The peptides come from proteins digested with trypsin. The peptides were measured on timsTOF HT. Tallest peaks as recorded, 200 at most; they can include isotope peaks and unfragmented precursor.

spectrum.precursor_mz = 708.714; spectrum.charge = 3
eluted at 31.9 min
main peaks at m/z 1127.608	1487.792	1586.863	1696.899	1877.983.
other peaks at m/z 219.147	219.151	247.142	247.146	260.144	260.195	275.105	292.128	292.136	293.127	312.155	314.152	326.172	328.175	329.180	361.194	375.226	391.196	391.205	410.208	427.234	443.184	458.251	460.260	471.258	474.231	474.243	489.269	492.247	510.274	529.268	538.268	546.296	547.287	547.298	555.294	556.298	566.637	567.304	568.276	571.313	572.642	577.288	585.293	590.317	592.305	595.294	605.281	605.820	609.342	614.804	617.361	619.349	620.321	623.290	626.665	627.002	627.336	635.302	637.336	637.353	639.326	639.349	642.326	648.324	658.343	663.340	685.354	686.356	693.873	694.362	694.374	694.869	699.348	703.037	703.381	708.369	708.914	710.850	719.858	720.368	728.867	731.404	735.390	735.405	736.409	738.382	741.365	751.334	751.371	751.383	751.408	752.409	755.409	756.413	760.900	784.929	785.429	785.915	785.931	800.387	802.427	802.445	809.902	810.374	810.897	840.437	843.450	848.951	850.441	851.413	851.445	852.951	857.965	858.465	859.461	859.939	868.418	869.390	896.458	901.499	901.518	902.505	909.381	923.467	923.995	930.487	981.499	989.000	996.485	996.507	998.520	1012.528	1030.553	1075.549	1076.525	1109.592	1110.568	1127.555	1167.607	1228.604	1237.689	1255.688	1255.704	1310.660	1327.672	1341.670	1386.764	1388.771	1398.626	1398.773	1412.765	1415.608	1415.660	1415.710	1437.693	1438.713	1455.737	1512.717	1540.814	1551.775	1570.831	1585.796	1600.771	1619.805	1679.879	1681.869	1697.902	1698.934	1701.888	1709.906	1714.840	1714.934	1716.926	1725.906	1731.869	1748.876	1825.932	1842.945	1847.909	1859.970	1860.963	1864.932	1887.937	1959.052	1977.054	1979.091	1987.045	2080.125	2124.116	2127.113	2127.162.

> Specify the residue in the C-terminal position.
Lysine [K].

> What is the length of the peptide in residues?
Number of residues: 18.

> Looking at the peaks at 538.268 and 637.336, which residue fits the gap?
The distance between the peaks is 99.068, which fits the residue mass of valine (V), 99.068.

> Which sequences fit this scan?
FVYQVTMKPEVANKNDIK
Conf.: almost certain

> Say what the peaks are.
mz,ion
260.195,y2
375.226,y3
489.269,y4
617.361,y5
731.404,y6
802.445,y7
901.518,y8
1030.553,y9
1127.608,y10
1255.704,y11
693.873,y12²⁺
1487.792,y13
1586.863,y14
1714.934,y15
857.965,y15²⁺
1877.983,y16
626.665,y16³⁺
1977.054,y17
247.146,b2
410.208,b3
538.268,b4
637.336,b5
738.382,b6
1864.932,b16
471.258,y4-H2O
1109.592,y10-H2O
1237.689,y11-H2O
619.349,y11-H2O²⁺
735.390,y13-H2O²⁺
784.929,y14-H2O²⁺
1696.899,y15-H2O
848.951,y15-H2O²⁺
1859.970,y16-H2O
1860.963,y16-NH3
930.487,y16-H2O²⁺
1959.052,y17-H2O
851.413,b7-H2O
1847.909,b16-NH3
219.151,a2
510.274,a4
609.342,a5
703.037,precursor-NH3³⁺
2124.116,precursor
260.144,internal MK
292.128,internal YQ
326.172,internal PEV
329.180,internal QVT
361.194,internal TMK
391.196,internal VYQ
460.260,internal VTMK
492.247,internal YQVT
639.349,internal PEVANK
627.002,y16³⁺ M+1
627.336,y16³⁺ M+2
694.374,y12²⁺ M+1
694.869,y12²⁺ M+2
858.465,y15²⁺ M+1
1697.902,y15-H2O M+1